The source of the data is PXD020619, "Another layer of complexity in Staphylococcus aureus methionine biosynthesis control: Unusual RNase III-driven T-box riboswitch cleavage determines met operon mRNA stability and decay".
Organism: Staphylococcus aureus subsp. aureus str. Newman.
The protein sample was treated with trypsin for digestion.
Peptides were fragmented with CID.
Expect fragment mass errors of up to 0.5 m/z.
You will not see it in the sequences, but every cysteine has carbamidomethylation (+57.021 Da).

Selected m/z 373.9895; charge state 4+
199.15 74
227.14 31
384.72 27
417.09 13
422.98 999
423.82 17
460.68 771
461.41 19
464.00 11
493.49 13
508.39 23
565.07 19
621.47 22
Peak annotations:
422.98 → y(10)³⁺
460.68 → y(11)³⁺
199.15 → a(2)
227.14 → b(2)
384.72 → y(9)³⁺
508.39 → b(4)
621.47 → b(10)²⁺
Best hit: LIDR(+10)PIR(+10)PLFPK(+8), favoured, 75%; else another sequence or form, outside chance, 25%
Neutral mass: 1491.929 Da